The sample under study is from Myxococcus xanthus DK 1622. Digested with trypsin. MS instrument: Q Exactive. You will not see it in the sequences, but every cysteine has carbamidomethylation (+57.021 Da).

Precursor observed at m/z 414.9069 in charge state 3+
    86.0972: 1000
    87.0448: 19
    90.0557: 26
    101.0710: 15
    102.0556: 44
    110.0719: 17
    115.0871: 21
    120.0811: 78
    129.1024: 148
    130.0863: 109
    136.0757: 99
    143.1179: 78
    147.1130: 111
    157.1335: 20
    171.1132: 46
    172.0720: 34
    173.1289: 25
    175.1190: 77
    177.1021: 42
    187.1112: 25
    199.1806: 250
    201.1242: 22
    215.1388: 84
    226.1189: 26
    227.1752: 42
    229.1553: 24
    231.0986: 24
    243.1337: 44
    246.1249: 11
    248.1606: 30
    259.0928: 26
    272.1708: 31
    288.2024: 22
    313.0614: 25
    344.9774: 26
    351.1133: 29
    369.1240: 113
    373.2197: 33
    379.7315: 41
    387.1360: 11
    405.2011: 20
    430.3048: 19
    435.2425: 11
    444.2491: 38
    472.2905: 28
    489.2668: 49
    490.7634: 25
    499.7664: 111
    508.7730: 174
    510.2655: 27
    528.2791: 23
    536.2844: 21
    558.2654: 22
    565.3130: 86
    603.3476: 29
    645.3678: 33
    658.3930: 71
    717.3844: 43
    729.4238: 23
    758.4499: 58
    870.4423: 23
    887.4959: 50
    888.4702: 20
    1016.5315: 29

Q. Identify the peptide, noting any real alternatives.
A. LLEELRPGSTK (prob. 0.99)

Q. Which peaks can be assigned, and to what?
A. 147.1130 = y1+ | 248.1606 = y2+ | 489.2668 = y5+ | 645.3678 = y6+ | 758.4499 = y7+ | 379.7315 = y7++ | 887.4959 = y8+ | 444.2491 = y8++ | 1016.5315 = y9+ | 508.7730 = y9++ | 565.3130 = y10++ | 227.1752 = b2+ | 129.1024 = y1-H2O+ | 130.0863 = y1-NH3+ | 435.2425 = y8-H2O++ | 499.7664 = y9-H2O++ | 199.1806 = a2+ | 215.1388 = internal LE-CO | 231.0986 = internal EE-CO | 243.1337 = internal LE | 259.0928 = internal EE | 528.2791 = internal EELR | 86.0972 = immonium L/I | 102.0556 = immonium E